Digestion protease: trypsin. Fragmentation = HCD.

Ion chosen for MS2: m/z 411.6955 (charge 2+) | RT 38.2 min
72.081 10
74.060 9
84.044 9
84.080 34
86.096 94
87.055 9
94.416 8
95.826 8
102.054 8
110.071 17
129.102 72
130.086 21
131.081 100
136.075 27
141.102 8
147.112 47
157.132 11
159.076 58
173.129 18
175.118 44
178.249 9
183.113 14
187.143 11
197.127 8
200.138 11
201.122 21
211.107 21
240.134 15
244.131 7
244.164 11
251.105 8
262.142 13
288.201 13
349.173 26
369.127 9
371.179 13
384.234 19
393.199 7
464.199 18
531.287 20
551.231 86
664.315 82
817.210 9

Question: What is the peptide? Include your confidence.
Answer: SALSDSDK (99%)

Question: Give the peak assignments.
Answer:
84.080  immonium K-17
86.096  immonium L/I
129.102  y1-18
130.086  y1-17
131.081  a2
147.112  y1
159.076  b2
173.129  int(LS-28)
183.113  int(LS-18)
201.122  int(LS)
244.131  y2-18
244.164  a3
262.142  y2
349.173  y3
464.199  y4
551.231  y5
664.315  y6

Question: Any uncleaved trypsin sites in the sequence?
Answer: Missed cleavages: none.